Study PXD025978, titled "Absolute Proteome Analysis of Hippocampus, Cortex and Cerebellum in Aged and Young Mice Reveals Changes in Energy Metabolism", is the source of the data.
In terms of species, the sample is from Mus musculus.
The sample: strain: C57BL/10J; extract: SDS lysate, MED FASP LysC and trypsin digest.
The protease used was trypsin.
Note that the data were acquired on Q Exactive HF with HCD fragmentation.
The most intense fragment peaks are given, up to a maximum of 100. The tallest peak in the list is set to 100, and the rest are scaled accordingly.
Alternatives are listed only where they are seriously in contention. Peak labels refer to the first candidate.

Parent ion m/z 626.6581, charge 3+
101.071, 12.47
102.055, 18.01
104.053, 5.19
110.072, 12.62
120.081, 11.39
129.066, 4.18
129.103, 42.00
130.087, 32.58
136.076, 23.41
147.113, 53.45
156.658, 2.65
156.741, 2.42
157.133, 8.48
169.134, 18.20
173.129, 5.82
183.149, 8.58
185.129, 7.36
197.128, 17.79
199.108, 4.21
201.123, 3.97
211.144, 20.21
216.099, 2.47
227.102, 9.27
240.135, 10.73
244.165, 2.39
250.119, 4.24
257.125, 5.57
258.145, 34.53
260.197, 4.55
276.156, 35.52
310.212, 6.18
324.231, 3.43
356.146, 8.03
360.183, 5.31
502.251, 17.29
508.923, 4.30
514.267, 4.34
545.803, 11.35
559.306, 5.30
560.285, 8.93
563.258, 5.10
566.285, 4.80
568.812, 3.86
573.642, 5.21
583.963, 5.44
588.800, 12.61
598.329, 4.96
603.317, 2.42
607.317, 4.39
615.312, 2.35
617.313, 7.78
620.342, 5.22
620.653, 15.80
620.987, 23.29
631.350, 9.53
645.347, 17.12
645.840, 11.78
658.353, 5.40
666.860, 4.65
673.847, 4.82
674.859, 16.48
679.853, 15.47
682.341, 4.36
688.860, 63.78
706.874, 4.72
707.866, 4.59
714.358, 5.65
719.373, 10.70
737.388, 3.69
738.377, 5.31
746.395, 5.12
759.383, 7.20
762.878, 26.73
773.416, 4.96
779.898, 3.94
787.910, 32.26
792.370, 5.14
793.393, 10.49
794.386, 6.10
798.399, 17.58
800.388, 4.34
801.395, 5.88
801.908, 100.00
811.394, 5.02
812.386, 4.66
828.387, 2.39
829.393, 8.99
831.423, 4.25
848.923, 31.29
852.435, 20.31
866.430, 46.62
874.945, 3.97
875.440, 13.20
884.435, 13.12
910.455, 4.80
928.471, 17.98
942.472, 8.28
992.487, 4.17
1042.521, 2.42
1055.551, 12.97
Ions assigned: y1 at 147.113 | y2 at 276.156 | y4 at 502.251 | y7 at 759.383 | y12(2+) at 658.353 | y14(2+) at 779.898 | b4 at 563.258 | b5(2+) at 360.183 | b9(2+) at 560.285 | b10(2+) at 588.800 | b11(2+) at 645.347 | b12(2+) at 688.860 | b13(2+) at 737.388 | b14(2+) at 801.908 | b15(2+) at 866.430 | y1-H2O at 129.103 | y1-NH3 at 130.087 | y2-H2O at 258.145 | y10-H2O at 1042.521 | y13-NH3(2+) at 714.358 | b6-NH3 at 801.395 | b12-H2O(2+) at 679.853 | b14-NH3(2+) at 793.393 | prec-H2O(3+) at 620.653 | prec-NH3(3+) at 620.987 | int. LS-CO at 173.129 | int. PE-CO at 199.108 | int. LS at 201.123 | int. PE at 227.102 | int. PEE at 356.146 | imm E at 102.055 | imm M at 104.053 | imm Y at 136.076
Putative IDs:
1. RYNERVMGLGLSPEEK - 0.99
Mass error: +3.2 ppm
Intensity explained: 53%
Bond coverage: 10 of 15
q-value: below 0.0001
Protein's organism: Mus musculus